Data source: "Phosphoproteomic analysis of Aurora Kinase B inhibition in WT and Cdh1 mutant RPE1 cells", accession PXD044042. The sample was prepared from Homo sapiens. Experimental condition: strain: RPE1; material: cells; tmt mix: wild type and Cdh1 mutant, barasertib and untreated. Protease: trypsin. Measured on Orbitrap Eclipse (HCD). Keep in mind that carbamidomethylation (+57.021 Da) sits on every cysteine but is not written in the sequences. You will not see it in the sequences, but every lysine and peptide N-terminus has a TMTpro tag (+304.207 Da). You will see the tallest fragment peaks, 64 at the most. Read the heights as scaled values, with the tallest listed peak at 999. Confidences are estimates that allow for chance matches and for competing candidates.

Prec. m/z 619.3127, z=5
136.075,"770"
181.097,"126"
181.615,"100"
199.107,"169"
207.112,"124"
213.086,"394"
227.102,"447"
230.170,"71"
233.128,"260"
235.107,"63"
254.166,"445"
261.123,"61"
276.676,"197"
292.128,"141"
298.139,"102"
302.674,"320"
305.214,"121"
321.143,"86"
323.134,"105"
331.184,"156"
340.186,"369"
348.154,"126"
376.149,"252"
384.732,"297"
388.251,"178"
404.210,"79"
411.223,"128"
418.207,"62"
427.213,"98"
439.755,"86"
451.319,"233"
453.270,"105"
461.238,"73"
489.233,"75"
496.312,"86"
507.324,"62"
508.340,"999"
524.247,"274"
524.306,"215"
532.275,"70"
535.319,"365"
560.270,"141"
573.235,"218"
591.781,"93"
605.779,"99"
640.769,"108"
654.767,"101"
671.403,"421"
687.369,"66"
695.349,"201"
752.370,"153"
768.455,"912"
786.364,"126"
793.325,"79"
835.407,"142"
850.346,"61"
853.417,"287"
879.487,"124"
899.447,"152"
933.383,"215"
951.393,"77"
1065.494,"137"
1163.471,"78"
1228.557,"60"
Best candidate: T(ph)FCGTPDYIAPEIIAYQPYGK
Conf.: 99%
Other contenders: none
Formula: C128[13C]14H213N26[15N]4O42PS; Calculated mass: 3091.5263 Da; Error: +0.3 ppm; Explained intensity: 70%; Neutral mass: 3091.527 Da; Order not shown by the fragments: T1-C3, P6-D7, Y8-Q17
Peak identities: y(1)+ = 451.319; y(2)+ = 508.340; y(3)+ = 671.403; y(4)+ = 768.455; y(4)++ = 384.732; b(3)+ = 793.325; b(4)+ = 850.346; b(5)+ = 951.393; b(7)+ = 1163.471; y(5)-NH3+ = 879.487; b(2)-H3PO4+ = 535.319; b(3)-H3PO4+ = 695.349; b(4)-H3PO4+ = 752.370; b(5)-H3PO4+ = 853.417; b(5)-H2O+ = 933.383; b(7)-H3PO4+ = 1065.494; b(8)-H3PO4+ = 1228.557; int(TP-H2O) = 181.097; int(TP) = 199.107; int(AY-CO) = 207.112; int(PD) = 213.086; int(PE) = 227.102; int(PY-CO) = 233.128; int(AY) = 235.107; int(PY) = 261.123; int(YQ) = 292.128; int(APE) = 298.139; int(PEI) = 340.186; int(PDY) = 376.149; int(IAPE) = 411.223; int(PEII) = 453.270; int(PDYI) = 489.233; int(PEIIA) = 524.306; int(PDYIA) = 560.270; int(PEIIAY) = 687.369; immonium Y = 136.075; tag ion = 305.214